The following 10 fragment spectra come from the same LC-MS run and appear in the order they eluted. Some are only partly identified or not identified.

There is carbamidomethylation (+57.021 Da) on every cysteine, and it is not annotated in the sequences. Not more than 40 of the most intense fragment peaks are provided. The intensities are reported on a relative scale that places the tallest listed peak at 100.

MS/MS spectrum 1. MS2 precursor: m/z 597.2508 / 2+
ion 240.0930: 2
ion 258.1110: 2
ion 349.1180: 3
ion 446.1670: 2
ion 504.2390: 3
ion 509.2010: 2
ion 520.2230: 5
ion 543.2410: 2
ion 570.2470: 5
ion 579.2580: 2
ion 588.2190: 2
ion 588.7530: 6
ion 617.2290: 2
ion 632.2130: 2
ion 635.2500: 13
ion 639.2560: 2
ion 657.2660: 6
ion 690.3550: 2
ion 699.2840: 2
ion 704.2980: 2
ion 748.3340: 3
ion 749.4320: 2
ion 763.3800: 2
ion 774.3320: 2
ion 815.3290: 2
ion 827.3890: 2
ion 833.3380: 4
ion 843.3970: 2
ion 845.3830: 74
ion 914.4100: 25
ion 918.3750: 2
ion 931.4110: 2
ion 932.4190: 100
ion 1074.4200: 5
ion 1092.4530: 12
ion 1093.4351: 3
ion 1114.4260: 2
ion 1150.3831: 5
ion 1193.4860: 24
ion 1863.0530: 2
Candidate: TCSPIDEDEK [secure, 99%]
Theoretical neutral mass: 1192.4918 Da
Bonds covered: 6 of 9
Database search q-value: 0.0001
Organism: Periconia digitata
Annotation: y(4) (520.2230), y(5) (635.2500), y(6) (748.3340), y(7) (845.3830), y(8) (932.4190), y(9) (1092.4530), b(3) (349.1180), b(4) (446.1670), y(7)-18 (827.3890), y(8)-18 (914.4100), int PIDEDE (699.2840)

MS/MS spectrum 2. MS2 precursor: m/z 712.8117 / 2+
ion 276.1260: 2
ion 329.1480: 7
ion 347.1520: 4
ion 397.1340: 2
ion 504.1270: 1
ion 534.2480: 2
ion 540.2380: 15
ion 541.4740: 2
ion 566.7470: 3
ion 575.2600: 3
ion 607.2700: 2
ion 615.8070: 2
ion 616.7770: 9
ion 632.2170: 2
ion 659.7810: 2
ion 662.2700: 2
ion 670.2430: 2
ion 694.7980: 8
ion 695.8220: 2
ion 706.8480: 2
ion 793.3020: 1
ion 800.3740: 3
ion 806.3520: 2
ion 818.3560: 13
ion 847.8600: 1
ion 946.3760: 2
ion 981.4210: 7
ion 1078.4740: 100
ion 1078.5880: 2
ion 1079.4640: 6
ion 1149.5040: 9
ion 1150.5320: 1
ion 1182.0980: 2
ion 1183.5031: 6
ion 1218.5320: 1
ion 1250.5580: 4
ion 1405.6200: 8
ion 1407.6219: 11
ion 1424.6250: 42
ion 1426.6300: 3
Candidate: SSTAPYDNDAVER [probable, 90%]
Theoretical neutral mass: 1423.6216 Da
Bonds covered: 5 of 12
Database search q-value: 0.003
Organism: Periconia digitata
Annotation: y(7) (818.3560), y(8) (981.4210), y(9) (1078.4740), y(10) (1149.5040), y(10)^2+ (575.2600), y(11) (1250.5580), b(4) (347.1520), b(6) (607.2700), y(10)-17^2+ (566.7470), y(11)-18^2+ (616.7770), b(4)-18 (329.1480), precursor (1424.6250)

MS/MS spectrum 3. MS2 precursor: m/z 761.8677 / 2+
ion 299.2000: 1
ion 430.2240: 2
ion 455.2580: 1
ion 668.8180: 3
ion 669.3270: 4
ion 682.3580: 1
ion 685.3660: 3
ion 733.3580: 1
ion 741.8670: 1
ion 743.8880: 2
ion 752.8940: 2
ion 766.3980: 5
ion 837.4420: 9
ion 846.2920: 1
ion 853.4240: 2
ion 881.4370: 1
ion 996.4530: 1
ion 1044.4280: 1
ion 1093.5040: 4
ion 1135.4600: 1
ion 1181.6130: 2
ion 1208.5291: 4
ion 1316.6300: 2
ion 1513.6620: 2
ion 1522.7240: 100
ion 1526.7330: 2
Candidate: SVKDPDDTYNQLK [probable, 90%]
Theoretical neutral mass: 1521.7311 Da
Bonds covered: 6 of 12
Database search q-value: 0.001
Organism: Periconia digitata
Annotation: y(6) (766.3980), y(7) (881.4370), y(8) (996.4530), y(9) (1093.5040), y(10) (1208.5291), y(11)^2+ (668.8180), b(4) (430.2240), precursor (1522.7240)

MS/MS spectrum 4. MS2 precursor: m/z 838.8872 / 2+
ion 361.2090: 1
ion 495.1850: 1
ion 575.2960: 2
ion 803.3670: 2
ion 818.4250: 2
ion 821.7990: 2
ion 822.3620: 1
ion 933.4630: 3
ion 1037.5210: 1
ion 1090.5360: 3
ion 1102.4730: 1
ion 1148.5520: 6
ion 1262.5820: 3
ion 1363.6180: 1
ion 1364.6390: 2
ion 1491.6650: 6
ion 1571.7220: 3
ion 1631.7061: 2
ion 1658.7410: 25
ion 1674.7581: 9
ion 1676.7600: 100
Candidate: ANGATNGGTN[+0.9840]GSVDVDVK [favoured, 75%]; else ANGATN[+0.9840]GGTNGSVDVDVK [outside chance, 15%]
The doubt is over which residue is modified.
Organism: Periconia digitata
Annotation (best match): y(3) (361.2090), y(5) (575.2960), y(8) (818.4250), y(9) (933.4630), y(12) (1148.5520), y(13) (1262.5820), y(14) (1363.6180), y(16) (1491.6650), y(17)^2+ (803.3670), b(13) (1102.4730), precursor (1676.7600)

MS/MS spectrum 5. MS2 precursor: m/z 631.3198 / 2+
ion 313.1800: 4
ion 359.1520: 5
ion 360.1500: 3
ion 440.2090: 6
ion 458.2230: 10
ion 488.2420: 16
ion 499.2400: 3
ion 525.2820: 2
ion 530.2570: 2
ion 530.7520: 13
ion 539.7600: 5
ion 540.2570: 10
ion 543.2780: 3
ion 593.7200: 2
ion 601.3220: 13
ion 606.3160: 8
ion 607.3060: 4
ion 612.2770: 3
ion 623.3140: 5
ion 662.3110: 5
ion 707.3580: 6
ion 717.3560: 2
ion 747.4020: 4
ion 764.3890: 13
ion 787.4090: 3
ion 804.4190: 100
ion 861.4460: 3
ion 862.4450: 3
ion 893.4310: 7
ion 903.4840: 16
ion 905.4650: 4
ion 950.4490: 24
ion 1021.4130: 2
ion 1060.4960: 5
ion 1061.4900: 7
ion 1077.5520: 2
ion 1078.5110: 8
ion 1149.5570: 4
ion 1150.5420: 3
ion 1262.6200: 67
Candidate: TGAEVPTPYAQK [favoured, 80%]
Annotation: y(5) (606.3160), y(6) (707.3580), y(7) (804.4190), y(8) (903.4840), b(4) (359.1520), b(5) (458.2230), y(10)-18^2+ (543.2780), b(5)-18 (440.2090), int PTPYA (530.2570)

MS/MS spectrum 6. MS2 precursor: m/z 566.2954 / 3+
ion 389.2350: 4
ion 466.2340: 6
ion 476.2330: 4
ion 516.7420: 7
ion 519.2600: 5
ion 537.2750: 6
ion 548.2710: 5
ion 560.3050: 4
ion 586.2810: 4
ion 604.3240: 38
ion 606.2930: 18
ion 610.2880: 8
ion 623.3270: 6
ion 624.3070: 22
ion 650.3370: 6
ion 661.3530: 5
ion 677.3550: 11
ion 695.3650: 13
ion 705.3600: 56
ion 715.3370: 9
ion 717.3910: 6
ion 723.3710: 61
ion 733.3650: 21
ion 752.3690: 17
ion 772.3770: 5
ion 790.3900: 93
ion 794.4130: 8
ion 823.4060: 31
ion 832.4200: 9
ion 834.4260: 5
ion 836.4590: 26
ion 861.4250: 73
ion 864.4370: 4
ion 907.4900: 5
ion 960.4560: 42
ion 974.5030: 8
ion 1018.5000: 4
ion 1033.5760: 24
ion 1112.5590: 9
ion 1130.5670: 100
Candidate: INHTASVLAGESGALEK [secure, 99%]
Theoretical neutral mass: 1695.8792 Da
Bonds covered: 9 of 16
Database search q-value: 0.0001
Organism: Periconia digitata
Annotation: y(3) (389.2350), y(6) (604.3240), y(7) (733.3650), y(8) (790.3900), y(9) (861.4250), y(10) (974.5030), b(4) (466.2340), b(5) (537.2750), b(6) (624.3070), b(7) (723.3710), b(8) (836.4590), b(9) (907.4900), y(8)-18 (772.3770), b(5)-18 (519.2600), b(6)-18 (606.2930), b(7)-18 (705.3600)

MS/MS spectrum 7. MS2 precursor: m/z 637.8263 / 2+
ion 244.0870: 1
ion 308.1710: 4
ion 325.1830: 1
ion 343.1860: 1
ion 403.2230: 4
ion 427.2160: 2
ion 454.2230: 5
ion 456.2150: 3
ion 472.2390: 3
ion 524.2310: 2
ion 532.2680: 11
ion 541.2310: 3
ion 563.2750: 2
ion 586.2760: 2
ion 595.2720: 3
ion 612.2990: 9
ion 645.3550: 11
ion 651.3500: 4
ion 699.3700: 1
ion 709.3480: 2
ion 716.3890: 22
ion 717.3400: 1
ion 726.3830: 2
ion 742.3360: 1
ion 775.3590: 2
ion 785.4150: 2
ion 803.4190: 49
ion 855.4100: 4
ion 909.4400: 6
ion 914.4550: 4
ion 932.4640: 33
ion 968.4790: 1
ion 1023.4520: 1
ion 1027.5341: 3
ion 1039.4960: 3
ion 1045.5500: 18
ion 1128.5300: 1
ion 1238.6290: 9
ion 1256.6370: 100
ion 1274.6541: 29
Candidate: QTLESAIENAAK [secure, 99%]
Theoretical neutral mass: 1273.6514 Da
Bonds covered: 8 of 11
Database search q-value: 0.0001
Organism: Periconia digitata
Annotation: y(4) (403.2230), y(5) (532.2680), y(6) (645.3550), y(7) (716.3890), y(8) (803.4190), y(9) (932.4640), y(10) (1045.5500), b(4) (472.2390), b(11) (1128.5300), y(7)-17 (699.3700), y(8)-18 (785.4150), y(9)-18 (914.4550), y(10)-18 (1027.5341), b(3)-18 (325.1830), b(4)-18 (454.2230), b(6)-18 (612.2990), b(8)-17 (855.4100), b(9)-18 (968.4790), b(10)-18 (1039.4960), precursor (1274.6541)

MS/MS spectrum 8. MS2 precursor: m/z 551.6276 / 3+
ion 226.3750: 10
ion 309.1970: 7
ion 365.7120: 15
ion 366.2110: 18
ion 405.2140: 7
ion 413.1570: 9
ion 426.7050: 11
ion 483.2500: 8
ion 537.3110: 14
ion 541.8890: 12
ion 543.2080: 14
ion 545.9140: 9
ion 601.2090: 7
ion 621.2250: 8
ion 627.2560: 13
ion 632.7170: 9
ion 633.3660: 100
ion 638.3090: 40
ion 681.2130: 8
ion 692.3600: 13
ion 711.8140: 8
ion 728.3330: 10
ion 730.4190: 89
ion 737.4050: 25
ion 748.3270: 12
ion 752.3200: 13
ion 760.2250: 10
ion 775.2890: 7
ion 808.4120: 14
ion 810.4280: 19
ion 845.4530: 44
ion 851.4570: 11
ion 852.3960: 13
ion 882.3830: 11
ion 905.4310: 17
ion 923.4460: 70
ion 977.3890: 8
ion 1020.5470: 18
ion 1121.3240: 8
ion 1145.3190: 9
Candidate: APKPEDVADPPITFR [probable, 90%]
Theoretical neutral mass: 1651.8570 Da
Bonds covered: 4 of 14
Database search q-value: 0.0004
Organism: Periconia digitata
Annotation: y(5) (633.3660), y(6) (730.4190), y(6)^2+ (365.7120), b(6) (638.3090), b(8) (808.4120), b(9) (923.4460), b(9)-18 (905.4310), int PEDVAD (627.2560)

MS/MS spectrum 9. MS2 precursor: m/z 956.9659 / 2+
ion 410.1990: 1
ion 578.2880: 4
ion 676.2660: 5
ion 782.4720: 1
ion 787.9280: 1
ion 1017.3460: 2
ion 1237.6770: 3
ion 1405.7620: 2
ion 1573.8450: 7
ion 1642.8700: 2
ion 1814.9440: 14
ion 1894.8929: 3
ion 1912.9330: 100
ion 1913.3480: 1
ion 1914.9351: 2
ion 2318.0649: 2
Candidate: TAS[+79.9663]PAPAPAASEPAPSLVAK [favoured, 80%]; else T[+79.9663]ASPAPAPAASEPAPSLVAK [outside chance, 5%]
The doubt is over which residue is modified.
Organism: Periconia digitata
Annotation (best match): y(8) (782.4720), y(13) (1237.6770), y(15) (1405.7620), y(17) (1573.8450), b(7) (676.2660), y(18)-98 (1642.8700), b(5)-98 (410.1990), b(7)-98 (578.2880), precursor (1912.9330)

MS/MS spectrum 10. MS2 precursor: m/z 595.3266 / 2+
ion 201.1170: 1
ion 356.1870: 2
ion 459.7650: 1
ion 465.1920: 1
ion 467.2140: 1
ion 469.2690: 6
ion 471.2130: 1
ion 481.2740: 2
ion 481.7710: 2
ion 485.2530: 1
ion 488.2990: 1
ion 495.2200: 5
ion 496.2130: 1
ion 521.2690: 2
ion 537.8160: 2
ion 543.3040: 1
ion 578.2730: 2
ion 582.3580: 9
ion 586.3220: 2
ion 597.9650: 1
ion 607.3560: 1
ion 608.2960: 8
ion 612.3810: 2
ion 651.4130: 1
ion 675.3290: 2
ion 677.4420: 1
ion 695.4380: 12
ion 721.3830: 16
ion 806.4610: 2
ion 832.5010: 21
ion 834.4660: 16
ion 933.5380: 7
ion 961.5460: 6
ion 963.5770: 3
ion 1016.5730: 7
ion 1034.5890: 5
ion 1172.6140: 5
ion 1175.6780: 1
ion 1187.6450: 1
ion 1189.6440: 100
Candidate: DIEHLLLVTH [secure, 99%]
Theoretical neutral mass: 1188.6503 Da
Bonds covered: 9 of 9
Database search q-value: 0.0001
Organism: Periconia digitata
Annotation: y(3) (356.1870), y(4) (469.2690), y(5) (582.3580), y(6) (695.4380), y(7) (832.5010), y(8) (961.5460), y(8)^2+ (481.2740), y(9)^2+ (537.8160), b(4) (495.2200), b(5) (608.2960), b(6) (721.3830), b(7) (834.4660), b(8) (933.5380), b(9) (1034.5890), y(6)-18 (677.4420), b(9)-18 (1016.5730), precursor-18^2+ (586.3220), precursor (1189.6440)

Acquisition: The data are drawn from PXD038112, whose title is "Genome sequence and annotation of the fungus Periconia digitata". Sample organism: Periconia digitata. Conditions of this sample: strain: Y3 (CNCM I-4278); material: mycelium. The peptides come from proteins digested with trypsin. What were the spectra measured on? timsTOF Pro.